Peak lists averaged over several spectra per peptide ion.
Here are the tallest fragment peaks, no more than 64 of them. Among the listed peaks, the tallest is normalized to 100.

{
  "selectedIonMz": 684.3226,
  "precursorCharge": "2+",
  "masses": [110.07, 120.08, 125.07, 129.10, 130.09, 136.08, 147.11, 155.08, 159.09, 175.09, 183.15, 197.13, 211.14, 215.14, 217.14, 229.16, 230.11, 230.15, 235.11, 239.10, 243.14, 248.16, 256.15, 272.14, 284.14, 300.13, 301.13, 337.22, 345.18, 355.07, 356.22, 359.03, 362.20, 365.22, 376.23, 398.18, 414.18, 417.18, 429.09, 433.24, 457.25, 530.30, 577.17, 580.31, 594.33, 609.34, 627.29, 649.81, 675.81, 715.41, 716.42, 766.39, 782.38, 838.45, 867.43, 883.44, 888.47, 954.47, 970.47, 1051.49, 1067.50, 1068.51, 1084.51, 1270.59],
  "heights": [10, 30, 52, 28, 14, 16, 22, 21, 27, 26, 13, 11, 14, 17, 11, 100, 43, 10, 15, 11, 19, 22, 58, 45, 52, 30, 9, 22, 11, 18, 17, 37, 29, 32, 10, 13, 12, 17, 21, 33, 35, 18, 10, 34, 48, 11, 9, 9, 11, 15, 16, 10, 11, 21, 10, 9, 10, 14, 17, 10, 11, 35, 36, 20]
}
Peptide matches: {"PWNSTW[+15.9949]FANTK": "80%", "PW[+15.9949]NSTWFANTK": "20%"}
Protein: Small ribosomal subunit protein uS3 (rpsC, P0A7V3); Taxon: Escherichia coli
Peak labels for the first candidate:
| m/z | ion |
|---|---|
| 120.08 | imm. F |
| 129.10 | y1-H2O |
| 130.09 | y1-NH3 |
| 147.11 | y1 |
| 159.09 | imm. W |
| 230.15 | y2-H2O |
| 248.16 | y2 |
| 256.15 | a2 |
| 284.14 | b2 |
| 345.18 | y3-NH3 |
| 362.20 | y3 |
| 398.18 | b3 |
| 433.24 | y4 |
| 580.31 | y5 |
| 627.29 | y10-NH3^2 |
| 675.81 | p-NH3^2 |
| 782.38 | y6 |
| 883.44 | y7 |
| 970.47 | y8 |
| 1084.51 | y9 |
| 1270.59 | y10 |

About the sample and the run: Organism of origin: Escherichia coli. Fragmented using HCD.